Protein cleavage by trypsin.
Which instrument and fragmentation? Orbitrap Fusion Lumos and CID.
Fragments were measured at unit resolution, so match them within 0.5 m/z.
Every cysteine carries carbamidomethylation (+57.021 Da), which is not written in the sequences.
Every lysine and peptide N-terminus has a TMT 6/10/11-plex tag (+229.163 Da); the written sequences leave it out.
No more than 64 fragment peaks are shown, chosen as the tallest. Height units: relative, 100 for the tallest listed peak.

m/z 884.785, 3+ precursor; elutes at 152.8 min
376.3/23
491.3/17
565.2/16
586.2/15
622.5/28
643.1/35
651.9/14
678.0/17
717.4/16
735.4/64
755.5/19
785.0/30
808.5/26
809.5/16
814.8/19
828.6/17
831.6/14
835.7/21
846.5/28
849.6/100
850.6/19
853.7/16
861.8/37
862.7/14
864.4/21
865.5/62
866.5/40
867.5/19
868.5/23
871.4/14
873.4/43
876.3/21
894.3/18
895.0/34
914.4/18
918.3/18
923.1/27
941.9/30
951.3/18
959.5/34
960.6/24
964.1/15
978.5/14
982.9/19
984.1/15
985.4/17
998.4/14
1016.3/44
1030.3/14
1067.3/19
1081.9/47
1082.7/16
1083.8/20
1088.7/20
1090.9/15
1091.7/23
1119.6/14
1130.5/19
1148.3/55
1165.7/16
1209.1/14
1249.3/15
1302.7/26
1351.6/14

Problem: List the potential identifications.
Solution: CVQQTIETIEENIGWMDK 0.99

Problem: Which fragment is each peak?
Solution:
865.5	y5
1081.9	b16 2+
1016.3	b15 2+
866.5	y5 isotope
643.1	b9-H2O 2+
959.5	b6
846.5	b5
622.5	y3
923.1	b14 2+
1302.7	b9
808.5	y4
960.6	b6 isotope
376.3	y1
1088.7	b7
491.3	y2
717.4	a4
809.5	y4 isotope
978.5	y6
651.9	b9 2+

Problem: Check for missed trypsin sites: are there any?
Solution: No missed sites.

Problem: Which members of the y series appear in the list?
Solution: y1, y2, y3, y4, y5 and y6.

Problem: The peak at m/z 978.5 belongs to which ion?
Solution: The ion y6 accounts for m/z 978.5: the last 6 residues (IGWMDK), charge 1+.